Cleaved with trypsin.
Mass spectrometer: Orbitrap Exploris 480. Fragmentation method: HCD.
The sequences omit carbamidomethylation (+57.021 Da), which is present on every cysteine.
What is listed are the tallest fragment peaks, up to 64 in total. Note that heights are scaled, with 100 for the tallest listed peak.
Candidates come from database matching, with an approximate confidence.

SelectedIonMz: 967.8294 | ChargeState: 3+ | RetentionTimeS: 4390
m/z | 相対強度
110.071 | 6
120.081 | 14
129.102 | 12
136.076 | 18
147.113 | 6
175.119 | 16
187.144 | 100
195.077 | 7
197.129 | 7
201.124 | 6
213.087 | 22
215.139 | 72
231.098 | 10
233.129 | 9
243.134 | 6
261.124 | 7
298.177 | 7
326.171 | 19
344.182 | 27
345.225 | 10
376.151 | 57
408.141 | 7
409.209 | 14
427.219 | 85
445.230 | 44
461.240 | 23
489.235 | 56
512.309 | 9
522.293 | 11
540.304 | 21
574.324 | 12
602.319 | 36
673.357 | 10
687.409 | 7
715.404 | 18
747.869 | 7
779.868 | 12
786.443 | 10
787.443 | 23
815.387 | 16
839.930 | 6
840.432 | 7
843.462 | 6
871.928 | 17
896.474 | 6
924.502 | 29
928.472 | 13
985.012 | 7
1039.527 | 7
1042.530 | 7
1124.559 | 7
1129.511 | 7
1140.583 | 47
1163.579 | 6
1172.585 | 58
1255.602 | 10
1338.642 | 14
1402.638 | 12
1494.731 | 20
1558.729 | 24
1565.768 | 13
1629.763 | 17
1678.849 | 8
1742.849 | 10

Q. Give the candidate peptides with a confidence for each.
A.
#1 TIETIPYDIILAGVM(ox)DTDHGSAQVAVR: very strong, 99%

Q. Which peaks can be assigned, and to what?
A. a2 (187.144), b4-H2O (427.219), b2 (215.139), y22^2 (1172.585), int. PYD (376.151), int. IPYD (489.235), y11 (1140.583), b4 (445.230), int. PYDII (602.319), y9 (924.502), b3 (344.182), y15 (1558.729), y8 (787.443), int. ET-H2O (213.087), b5-H2O (540.304), y15-CH4SO (1494.731), b3-H2O (326.171), imm. Y (136.076), int. PYDIIL (715.404), y16 (1629.763), y17^2 (871.928), y16^2 (815.387), y1 (175.119), y13-CH4SO (1338.642), y16-CH4SO (1565.768), y18^2 (928.472), y13 (1402.638), y15^2 (779.868), y3 (345.225), y17 (1742.849), y12 (1255.602), int. ET (231.098), int. PY-CO (233.129), y17-CH4SO (1678.849), int. PY (261.124), b2-H2O (197.129), y10 (1039.527), y17-CH4SO^2 iso1 (840.432), y19^2 (985.012), y20^2 (1042.530), y15-CH4SO^2 (747.869), y18-CH4SO^2 (896.474), y22-H2O^2 (1163.579), imm. H (110.071), int. IE (243.134), y17-CH4SO^2 (839.930)

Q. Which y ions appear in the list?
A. y1, y3, y8, y9, y10, y11, y12, y13, y15, y16, y17, y18, y19, y20 and y22.

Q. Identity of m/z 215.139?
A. The identity of the m/z 215.139 peak is b2: the first 2 residues (TI), charge 1+.